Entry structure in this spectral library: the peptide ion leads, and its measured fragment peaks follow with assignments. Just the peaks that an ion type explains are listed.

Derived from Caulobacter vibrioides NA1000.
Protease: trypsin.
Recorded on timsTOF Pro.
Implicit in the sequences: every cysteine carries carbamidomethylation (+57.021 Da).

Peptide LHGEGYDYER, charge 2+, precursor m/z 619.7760
223.156 3 a2
251.149 9 b2
308.171 2 b3
437.210 3 b4
467.222 5 y3
582.255 2 y4
657.304 2 b6
772.321 1 b7
802.341 5 y6
931.383 4 y7
988.401 28 y8
1125.462 45 y9
1238.543 100 p
Chance of being right: 99%

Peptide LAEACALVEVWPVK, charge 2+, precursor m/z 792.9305
314.173 18 b3
343.235 52 y3
385.206 18 b4
529.310 50 y4
545.240 15 b5
616.271 28 b6
628.381 13 y5
729.363 18 b7
757.425 49 y6
828.423 15 b8
856.489 25 y7
957.476 12 b9
969.577 45 y8
1040.613 62 y9
1056.533 7 b10
1200.643 48 y10
1271.681 6 y11
1400.716 30 y12
1584.844 100 p
Chance of being right: 99%